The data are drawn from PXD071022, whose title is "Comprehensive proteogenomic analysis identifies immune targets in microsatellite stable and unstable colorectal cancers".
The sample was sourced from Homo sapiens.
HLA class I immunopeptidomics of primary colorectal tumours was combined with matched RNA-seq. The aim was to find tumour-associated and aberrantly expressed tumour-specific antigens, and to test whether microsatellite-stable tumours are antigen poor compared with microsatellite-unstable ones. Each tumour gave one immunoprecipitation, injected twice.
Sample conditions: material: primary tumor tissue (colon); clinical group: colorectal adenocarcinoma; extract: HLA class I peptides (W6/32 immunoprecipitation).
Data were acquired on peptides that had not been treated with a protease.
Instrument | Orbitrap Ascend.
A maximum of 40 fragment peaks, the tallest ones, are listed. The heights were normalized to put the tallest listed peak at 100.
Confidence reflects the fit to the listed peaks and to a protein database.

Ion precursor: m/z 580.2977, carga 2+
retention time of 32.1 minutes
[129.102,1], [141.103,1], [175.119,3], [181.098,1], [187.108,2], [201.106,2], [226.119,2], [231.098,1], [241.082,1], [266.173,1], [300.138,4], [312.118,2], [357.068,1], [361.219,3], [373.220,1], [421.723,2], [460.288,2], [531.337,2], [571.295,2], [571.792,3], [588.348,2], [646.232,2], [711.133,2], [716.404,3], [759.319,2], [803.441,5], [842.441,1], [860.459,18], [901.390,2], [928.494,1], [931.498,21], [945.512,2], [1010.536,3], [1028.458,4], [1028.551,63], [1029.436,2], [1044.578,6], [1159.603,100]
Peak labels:
ion	m/z
y1 +R	175.119
y3 +SV	361.219
y4 +V	460.288
y5 +Q	588.348
y6 +Q	716.404
y7 +S	803.441
y8 +G	860.459
y9 +A	931.498
y10 +P	1028.551
b3 +MPA	300.138
y8-H2O	842.441
y10-H2O	1010.536
a2	201.106
prec-H2O++	571.295
prec-NH3++	571.792
VS internal	187.108
PAG internal	226.119
Proposed peptide: MPAGSQQVSVR, 99%
Modified residues: none
Elemental formula: C47H82N16O16S
Theoretical neutral mass: 1158.5815 Da
Precursor mass error: -0.6 ppm
Explained intensity: 50%
Bonds covered: 9 of 10
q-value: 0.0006
Protein match: Starch-binding domain-containing protein 1 (STBD1, O95210)
Residues: 257-267
Neutral mass: 1158.581 Da
Stretches of unproven order: S9-V10